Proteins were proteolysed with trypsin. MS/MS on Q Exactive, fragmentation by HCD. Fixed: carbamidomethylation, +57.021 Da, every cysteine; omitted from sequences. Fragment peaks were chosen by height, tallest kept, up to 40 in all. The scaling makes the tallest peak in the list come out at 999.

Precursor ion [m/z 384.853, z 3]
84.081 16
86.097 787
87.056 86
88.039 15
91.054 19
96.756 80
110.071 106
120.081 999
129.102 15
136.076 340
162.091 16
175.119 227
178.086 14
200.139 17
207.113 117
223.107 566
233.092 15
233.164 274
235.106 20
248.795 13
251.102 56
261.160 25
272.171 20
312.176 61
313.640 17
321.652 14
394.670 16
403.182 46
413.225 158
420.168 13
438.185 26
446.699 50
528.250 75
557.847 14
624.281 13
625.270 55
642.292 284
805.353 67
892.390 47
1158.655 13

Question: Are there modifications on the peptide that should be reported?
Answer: No, none.

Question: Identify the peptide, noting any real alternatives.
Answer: LFSYNDTHR - 0.99

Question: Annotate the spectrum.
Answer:
Imm-L/I: 86.097
Imm-N: 87.056
Imm-D: 88.039
Imm-H: 110.071
Imm-F: 120.081
Imm-Y: 136.076
y1: 175.119
y3^2: 207.113
internal SY-CO: 223.107
internal SY-H2O: 233.092
a2: 233.164
internal FS: 235.106
internal SY: 251.102
b2: 261.160
y2: 312.176
y5^2: 321.652
y6-NH3^2: 394.670
y6^2: 403.182
y3: 413.225
y7-NH3^2: 438.185
y7^2: 446.699
y4: 528.250
y5-H2O: 624.281
y5-NH3: 625.270
y5: 642.292
y6: 805.353
y7: 892.390

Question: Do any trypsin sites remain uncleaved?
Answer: No, none.

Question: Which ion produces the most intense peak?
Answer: Identity of m/z 120.081: Imm-F - the immonium ion of phenylalanine.